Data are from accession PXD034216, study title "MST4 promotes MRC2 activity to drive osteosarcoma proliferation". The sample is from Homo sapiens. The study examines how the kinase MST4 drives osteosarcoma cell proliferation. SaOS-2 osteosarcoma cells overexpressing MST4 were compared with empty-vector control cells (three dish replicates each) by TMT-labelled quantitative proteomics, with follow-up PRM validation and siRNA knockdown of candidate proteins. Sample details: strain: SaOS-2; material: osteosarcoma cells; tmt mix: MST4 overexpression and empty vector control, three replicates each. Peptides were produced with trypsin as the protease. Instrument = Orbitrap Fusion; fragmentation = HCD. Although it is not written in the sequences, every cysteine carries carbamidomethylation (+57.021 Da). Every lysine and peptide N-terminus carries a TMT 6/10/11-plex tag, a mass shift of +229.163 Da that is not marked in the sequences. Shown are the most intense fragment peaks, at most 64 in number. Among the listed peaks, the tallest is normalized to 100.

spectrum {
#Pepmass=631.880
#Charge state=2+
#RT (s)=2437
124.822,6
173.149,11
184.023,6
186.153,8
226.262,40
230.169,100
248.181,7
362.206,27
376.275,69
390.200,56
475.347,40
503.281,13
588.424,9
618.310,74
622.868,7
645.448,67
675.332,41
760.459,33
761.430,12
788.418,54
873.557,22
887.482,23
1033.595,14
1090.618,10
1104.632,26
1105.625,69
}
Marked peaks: tag ion = 230.17, a1 = 362.21, y1 = 376.28, b1 = 390.20, y2 = 475.35, b2 = 503.28, y3 = 588.42, b3 = 618.31, precursor-H2O(2+) = 622.87, y4 = 645.45, b4 = 675.33, b5 = 788.42, y6 = 873.56, b6 = 887.48
Potential peptides:
1) CLDGIVK	0.99
Matched intensity: 72%
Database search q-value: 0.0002
Source protein: Formin-binding protein 1 (FNBP1, Q96RU3)
Measured neutral mass: 1261.745 Da
Order not fixed by the main ion series: none